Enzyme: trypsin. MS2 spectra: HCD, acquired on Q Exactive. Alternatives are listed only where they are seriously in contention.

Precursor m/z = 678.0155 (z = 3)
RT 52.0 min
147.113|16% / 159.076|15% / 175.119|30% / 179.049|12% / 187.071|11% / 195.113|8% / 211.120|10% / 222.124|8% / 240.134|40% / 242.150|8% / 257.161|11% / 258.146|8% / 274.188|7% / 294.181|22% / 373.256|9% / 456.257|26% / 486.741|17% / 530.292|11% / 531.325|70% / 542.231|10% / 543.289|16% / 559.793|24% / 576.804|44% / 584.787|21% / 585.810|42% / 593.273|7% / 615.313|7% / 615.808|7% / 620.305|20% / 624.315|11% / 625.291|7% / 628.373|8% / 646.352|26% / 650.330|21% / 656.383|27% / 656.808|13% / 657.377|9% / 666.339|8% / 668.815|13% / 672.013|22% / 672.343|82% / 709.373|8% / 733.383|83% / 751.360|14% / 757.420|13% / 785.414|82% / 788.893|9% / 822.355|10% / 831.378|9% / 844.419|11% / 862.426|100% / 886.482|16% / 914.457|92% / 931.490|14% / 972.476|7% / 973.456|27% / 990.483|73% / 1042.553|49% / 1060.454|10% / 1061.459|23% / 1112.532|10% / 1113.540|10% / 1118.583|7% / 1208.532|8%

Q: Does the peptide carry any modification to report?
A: Negative.

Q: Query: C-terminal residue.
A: The residue is arginine (R).

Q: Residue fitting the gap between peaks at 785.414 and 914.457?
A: The interval measures 129.043 and matches glutamate (E), residue mass 129.043.

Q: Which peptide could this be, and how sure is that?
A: ARLDSLEEKQESDGTVVR
P(correct): 0.99

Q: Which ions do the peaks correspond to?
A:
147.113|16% [?] / 159.076|15% [internal GT] / 175.119|30% [y1] / 179.049|12% [?] / 187.071|11% [?] / 195.113|8% [?] / 211.120|10% [b2-17] / 222.124|8% [?] / 240.134|40% [internal EK-18] / 242.150|8% [?] / 257.161|11% [y2-17] / 258.146|8% [internal EK] / 274.188|7% [y2] / 294.181|22% [?] / 373.256|9% [y3] / 456.257|26% [b4] / 486.741|17% [y9-18^2] / 530.292|11% [?] / 531.325|70% [y5] / 542.231|10% [?] / 543.289|16% [b5] / 559.793|24% [y10^2] / 576.804|44% [b10-18^2] / 584.787|21% [?] / 585.810|42% [b10^2] / 593.273|7% [?] / 615.313|7% [y11-18^2] / 615.808|7% [y11-17^2] / 620.305|20% [?] / 624.315|11% [y11^2] / 625.291|7% [?] / 628.373|8% [?] / 646.352|26% [y6] / 650.330|21% [b11^2] / 656.383|27% [?] / 656.808|13% [?] / 657.377|9% [?] / 666.339|8% [?] / 668.815|13% [?] / 672.013|22% [precursor-18^3] / 672.343|82% [precursor-17^3] / 709.373|8% [?] / 733.383|83% [y7] / 751.360|14% [b13^2] / 757.420|13% [a7] / 785.414|82% [b7] / 788.893|9% [y14^2] / 822.355|10% [?] / 831.378|9% [?] / 844.419|11% [y8-18] / 862.426|100% [y8] / 886.482|16% [?] / 914.457|92% [b8] / 931.490|14% [?] / 972.476|7% [y9-18] / 973.456|27% [y9-17] / 990.483|73% [y9] / 1042.553|49% [b9] / 1060.454|10% [?] / 1061.459|23% [?] / 1112.532|10% [?] / 1113.540|10% [?] / 1118.583|7% [y10] / 1208.532|8% [?]

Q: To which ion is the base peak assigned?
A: For m/z 862.426, the assignment is y8: the last 8 residues (ESDGTVVR), charge 1+.

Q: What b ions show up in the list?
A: b4, b5, b7, b8, b9, b10, b11 and b13.

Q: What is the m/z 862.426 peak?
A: mz=862.426; ion=y8; description=the last 8 residues (ESDGTVVR), charge 1+

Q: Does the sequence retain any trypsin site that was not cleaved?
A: 2: after R2 and K9.